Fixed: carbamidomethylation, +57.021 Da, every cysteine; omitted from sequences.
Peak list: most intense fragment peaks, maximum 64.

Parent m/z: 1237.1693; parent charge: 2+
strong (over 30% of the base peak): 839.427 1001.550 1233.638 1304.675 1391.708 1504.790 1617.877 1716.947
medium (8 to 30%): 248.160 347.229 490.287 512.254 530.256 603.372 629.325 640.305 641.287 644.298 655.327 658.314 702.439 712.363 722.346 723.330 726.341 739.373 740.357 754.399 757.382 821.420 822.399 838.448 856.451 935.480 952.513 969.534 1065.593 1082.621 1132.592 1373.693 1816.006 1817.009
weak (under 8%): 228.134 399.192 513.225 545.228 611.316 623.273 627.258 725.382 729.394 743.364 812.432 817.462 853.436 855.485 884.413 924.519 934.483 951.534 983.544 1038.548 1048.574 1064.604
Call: LNTSIQVVLLSATMPTDVLEVTK with an M+1 precursor (low); alternatively LNTSIQ(deam)VVLLSATMPTDVLEVTK (very low); alternatively LN(deam)TSIQVVLLSATMPTDVLEVTK (very low)
Source protein: Eukaryotic initiation factor 4A-II (EIF4A2, Q14240) | Location: 204-226 | Observed mass: 2472.324 Da (M+1 peak)
Ion assignments for the first candidate: 248.16 (y2 +TK), 347.23 (y3 +V), 1001.55 (y9), 1132.59 (y10 +M), 1233.64 (y11 +T), 1304.68 (y12 +A), 1391.71 (y13 +S), 1504.79 (y14 +L), 1617.88 (y15 +L), 1716.95 (y16 +V), 1816.01 (y17 +V), 228.13 (b2 +LN), 855.49 (b8), 983.54 (y9-18), 1373.69 (y13-18), 655.33 (int(PTDVLE)), 1817.01 (y17 isotope)

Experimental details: Species sampled: Homo sapiens. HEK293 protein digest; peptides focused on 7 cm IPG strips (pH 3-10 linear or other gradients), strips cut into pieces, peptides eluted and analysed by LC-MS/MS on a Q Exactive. Experimental condition: run type: fraction series; strain: HEK293; material: cells; fraction: 06. For digestion, trypsin was used. Peptides were fragmented with HCD.